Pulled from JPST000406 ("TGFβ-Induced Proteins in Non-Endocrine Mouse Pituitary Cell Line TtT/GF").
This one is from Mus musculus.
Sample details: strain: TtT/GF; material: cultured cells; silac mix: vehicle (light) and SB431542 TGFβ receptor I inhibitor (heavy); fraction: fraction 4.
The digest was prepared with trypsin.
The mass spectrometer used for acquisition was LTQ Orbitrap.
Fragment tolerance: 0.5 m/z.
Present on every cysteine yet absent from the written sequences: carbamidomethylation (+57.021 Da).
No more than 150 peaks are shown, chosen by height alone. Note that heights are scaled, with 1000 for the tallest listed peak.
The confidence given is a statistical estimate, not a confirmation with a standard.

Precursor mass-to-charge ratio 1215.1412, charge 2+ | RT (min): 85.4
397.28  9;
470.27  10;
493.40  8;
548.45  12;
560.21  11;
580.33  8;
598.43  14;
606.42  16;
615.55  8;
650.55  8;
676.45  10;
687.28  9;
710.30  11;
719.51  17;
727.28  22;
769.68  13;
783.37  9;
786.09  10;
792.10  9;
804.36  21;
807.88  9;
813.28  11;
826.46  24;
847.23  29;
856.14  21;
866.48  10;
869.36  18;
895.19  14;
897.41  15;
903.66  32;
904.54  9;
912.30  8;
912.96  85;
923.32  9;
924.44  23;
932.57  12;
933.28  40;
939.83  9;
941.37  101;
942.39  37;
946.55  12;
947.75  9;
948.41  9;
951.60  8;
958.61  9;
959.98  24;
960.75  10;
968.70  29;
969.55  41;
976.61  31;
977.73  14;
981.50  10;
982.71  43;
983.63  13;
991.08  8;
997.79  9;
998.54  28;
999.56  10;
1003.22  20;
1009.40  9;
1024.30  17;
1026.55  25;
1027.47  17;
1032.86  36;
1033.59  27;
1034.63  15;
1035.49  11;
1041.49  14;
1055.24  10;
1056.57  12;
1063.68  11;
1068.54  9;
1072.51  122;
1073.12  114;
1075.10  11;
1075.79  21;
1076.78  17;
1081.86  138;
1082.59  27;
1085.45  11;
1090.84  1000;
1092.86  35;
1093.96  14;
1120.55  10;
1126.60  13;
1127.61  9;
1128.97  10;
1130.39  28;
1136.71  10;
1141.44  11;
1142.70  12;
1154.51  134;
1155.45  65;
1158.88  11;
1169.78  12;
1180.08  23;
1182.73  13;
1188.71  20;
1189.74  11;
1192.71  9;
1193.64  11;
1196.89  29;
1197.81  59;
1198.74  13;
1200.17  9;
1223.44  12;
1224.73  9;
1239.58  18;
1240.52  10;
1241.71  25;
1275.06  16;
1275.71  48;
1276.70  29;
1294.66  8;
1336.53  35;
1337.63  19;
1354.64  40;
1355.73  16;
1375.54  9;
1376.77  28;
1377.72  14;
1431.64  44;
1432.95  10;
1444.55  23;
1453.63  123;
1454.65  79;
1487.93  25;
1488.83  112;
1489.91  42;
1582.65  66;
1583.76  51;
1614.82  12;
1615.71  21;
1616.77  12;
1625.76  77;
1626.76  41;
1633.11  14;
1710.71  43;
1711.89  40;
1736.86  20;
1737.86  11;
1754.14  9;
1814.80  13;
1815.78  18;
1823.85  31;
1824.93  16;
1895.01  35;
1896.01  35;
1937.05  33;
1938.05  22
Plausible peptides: {"IGDYVQQHGGVSLVEQLLQDPK(+6)": "99%"}
PTMs: a heavy SILAC label on K22 | Chemical formula: C101[13C]6H171N29O35 | Calculated mass: 2428.2694 Da | Error: -0.6 ppm | Cleavages seen: 13 of 21 | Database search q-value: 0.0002 | Protein's organism: Mus musculus | Measured neutral mass: 2428.268 Da
Labelled peaks: 804.36 b7+, 912.96 b17++, 924.44 b8-NH3+, 941.37 b8+, 942.39 b8+ isotope, 1072.51 y19++, 1081.86 b20-NH3++ or b20-H2O++, 1090.84 b20++, 1154.51 b11+, 1155.45 b11+ isotope, 1188.71 y10+, 1189.74 y10+ isotope, 1275.71 y11+, 1276.70 y11+ isotope, 1336.53 b13-H2O+, 1354.64 b13+, 1355.73 b13+ isotope, 1431.64 y13+, 1453.63 b14+, 1454.65 b14+ isotope, 1488.83 y14+, 1489.91 y14+ isotope, 1582.65 b15+, 1583.76 b15+ isotope, 1625.76 y15+, 1626.76 y15+ isotope, 1710.71 b16+, 1711.89 b16+ isotope, 1823.85 b17+, 1824.93 b17+ isotope, 1937.05 b18+, 1938.05 b18+ isotope